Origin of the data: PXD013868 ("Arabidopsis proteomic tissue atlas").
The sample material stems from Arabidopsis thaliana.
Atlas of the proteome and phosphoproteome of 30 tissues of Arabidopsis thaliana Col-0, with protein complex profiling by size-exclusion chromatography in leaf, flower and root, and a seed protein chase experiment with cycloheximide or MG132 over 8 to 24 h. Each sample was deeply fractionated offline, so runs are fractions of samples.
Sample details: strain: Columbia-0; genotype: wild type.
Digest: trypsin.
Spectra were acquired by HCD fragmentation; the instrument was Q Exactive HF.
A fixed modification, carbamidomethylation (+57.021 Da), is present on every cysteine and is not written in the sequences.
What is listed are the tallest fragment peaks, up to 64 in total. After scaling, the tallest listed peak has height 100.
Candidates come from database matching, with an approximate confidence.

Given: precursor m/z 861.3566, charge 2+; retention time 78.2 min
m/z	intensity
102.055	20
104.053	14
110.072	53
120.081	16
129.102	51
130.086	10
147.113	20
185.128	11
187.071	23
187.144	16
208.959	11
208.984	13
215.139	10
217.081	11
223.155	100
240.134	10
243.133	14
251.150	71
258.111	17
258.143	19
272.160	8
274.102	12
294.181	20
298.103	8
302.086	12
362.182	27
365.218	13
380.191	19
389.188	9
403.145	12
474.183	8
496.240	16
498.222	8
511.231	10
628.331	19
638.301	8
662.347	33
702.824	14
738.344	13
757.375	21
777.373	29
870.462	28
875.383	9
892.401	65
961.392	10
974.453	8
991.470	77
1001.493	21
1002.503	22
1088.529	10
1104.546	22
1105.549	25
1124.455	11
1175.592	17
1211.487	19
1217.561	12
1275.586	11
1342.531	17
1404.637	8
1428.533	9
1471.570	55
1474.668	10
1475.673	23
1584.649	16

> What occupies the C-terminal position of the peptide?
Lysine, symbol K.

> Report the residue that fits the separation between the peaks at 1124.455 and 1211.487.
Delta = 87.032; match: serine (S) (residue mass 87.032).

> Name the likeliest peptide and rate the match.
1. HIEMSYCCFEAFK [firm]

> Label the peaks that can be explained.
147.11 [y1+ +K] | 294.18 [y2+ +F] | 365.22 [y3+ +A] | 961.39 [y7+] | 1124.46 [y8+ +Y] | 1211.49 [y9+ +S] | 1342.53 [y10+ +M] | 1471.57 [y11+ +E] | 1584.65 [y12+ +I] | 251.15 [b2+ +HI] | 380.19 [b3+ +E] | 511.23 [b4+ +M] | 1428.53 [b11+] | 129.10 [y1-H2O+] | 130.09 [y1-NH3+] | 362.18 [b3-H2O+] | 223.16 [a2+] | 102.06 [immonium E] | 104.05 [immonium M] | 110.07 [immonium H] | 120.08 [immonium F]
Likely also present: KEEQIEIMSEGEAIVDDGSNKEK (3+), giving 258.14 [b2+] | 628.33 [b5+] | 662.35 [y6+] | 757.38 [b6+] | 777.37 [y7+] | 870.46 [b7+] | 892.40 [y8+] | 991.47 [y9+] | 1001.49 [b8+] | 1088.53 [b9+] | 1104.55 [y10+] | 1175.59 [y11+] | 1474.67 [b13+]